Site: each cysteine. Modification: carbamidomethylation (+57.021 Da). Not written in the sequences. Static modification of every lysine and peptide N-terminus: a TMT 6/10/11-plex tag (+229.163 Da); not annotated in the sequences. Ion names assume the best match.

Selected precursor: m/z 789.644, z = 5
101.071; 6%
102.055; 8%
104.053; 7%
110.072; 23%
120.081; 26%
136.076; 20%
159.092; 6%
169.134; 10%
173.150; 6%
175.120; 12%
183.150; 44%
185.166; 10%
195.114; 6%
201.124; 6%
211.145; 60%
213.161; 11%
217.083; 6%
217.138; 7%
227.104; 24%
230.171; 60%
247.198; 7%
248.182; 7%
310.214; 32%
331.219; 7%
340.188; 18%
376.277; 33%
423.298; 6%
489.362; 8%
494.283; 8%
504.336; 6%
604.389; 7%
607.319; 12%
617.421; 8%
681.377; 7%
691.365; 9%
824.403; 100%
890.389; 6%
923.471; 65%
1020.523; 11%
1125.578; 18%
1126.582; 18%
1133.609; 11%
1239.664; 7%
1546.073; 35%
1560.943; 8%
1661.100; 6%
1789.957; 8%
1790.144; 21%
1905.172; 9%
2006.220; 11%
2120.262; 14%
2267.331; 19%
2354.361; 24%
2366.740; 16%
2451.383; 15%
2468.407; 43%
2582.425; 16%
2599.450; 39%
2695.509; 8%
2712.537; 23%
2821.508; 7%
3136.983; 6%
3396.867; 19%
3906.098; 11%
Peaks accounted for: 376.277 y1 +K; 504.336 y2 +Q; 617.421 y3 +L; 1546.073 y7; 1661.100 y8 +D; 1790.144 y9 +E; 1905.172 y10 +D; 2006.220 y11 +T; 2120.262 y12 +N; 2267.331 y13 +F; 2354.361 y14 +S; 2468.407 y15 +N; 2599.450 y16 +M; 2712.537 y17 +L; 331.219 b1 +T; 494.283 b2 +Y; 824.403 b5 +NTD; 923.471 b6 +V; 1020.523 b7 +P; 1133.609 b8 +L; 2451.383 y15-17; 2582.425 y16-17; 2695.509 y17-17; 691.365 b4-18; 183.150 internal PL-28; 185.166 internal LV-28; 211.145 internal PL; 213.161 internal LV; 217.083 internal TD; 310.214 internal VPL; 423.298 internal PLVL; 101.071 Q immonium; 102.055 E immonium; 104.053 M immonium; 120.081 F immonium; 136.076 Y immonium; 230.171 intact tag
Top hit: TYNTDVPLVLMNSFNTDEDTKKILQK, 0.99
Modified residues: only the fixed ones
Elemental formula: C165[13C]16H295N37[15N]4O53S
Cleavages seen: 20 of 25
From protein: UTP--glucose-1-phosphate uridylyltransferase (UGP2, Q16851)
Location: 152-177
Stretches of unproven order: N3-D5, T20-I23

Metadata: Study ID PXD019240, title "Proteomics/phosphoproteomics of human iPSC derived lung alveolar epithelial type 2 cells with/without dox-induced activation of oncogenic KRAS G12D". Sample origin: Homo sapiens. Recorded for this sample: strain: iPSC line with NKX2-1 GFP and SFTPC tdTomato reporters; material: iPSC-derived alveolar epithelial type 2 cells; genotype: doxycycline-inducible KRAS G12D in AAVS1; extract: whole proteome; tmt mix: doxycycline vs vehicle. The digesting enzyme was trypsin. Acquired on Q Exactive HF-X. Where isotope peaks gave a fragment's charge, it was converted to its singly charged m/z.